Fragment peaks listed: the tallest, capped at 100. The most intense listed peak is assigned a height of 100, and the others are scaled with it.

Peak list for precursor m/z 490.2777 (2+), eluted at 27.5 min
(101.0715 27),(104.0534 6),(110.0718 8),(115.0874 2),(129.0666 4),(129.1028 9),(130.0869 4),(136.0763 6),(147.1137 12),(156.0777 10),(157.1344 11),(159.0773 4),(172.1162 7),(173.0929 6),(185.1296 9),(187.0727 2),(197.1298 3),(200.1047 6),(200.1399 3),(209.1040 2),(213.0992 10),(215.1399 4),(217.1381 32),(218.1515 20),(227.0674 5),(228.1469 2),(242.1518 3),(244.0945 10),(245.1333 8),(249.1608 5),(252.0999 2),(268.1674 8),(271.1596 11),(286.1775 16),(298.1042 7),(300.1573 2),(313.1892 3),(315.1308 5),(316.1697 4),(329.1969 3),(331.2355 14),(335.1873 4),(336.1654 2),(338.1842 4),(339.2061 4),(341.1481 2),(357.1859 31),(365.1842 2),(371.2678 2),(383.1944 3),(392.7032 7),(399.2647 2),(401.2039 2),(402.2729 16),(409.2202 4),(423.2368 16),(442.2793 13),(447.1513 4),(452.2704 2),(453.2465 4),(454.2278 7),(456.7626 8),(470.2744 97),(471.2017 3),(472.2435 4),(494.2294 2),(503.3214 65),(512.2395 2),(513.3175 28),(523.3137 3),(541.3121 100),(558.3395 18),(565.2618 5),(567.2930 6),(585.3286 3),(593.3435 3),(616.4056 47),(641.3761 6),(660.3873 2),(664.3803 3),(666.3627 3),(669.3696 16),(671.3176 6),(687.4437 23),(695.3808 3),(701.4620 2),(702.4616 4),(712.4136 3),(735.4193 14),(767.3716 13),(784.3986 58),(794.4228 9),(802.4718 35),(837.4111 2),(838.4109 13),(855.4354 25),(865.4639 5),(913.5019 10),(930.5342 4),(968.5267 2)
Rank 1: MIAAGLPLHG (prob. 90%)
Theoretical neutral mass: 978.5321 Da | Bond coverage: 5 of 9 | Protein match: Uncharacterized protein (C3Y92_17930, A0A4P6HQN4) | Location: 98-107 | Residues whose order the peaks leave open: M1-I2, G5-L6, P7-L8, H9-G10
Identified fragments: 217.1381 a2, 423.2368 y4, 735.4193 y8, 213.0992 y2, 110.0718 immonium H, 245.1333 b2, 104.0534 immonium M, 316.1697 b3, 593.3435 y6, 664.3803 y7
Likely also present: RAELAQDAITALAK, charge 3, m/z 490.95; its peaks: 147.1137 y1, 218.1515 y2, 228.1469 b2, 331.2355 y3, 402.2729 y4, 470.2744 b4, 503.3214 y5, 541.3121 b5, 616.4056 y6, 669.3696 b6, 687.4437 y7, 784.3986 b7, 802.4718 y8, 855.4354 b8, 930.5342 y9, 968.5267 b9

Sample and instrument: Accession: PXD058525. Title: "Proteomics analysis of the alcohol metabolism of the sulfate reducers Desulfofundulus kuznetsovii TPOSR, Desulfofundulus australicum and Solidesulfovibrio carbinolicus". Conditions of this sample: material: cells; genotype: wild type; treatment: electron donor: methanol; dose: 20 mM; medium: sulfate basal medium with cobalt and vitamin B12; time: mid-exponential phase. Proteins were subjected to digestion with trypsin. Acquisition: HCD on Orbitrap Exploris 480.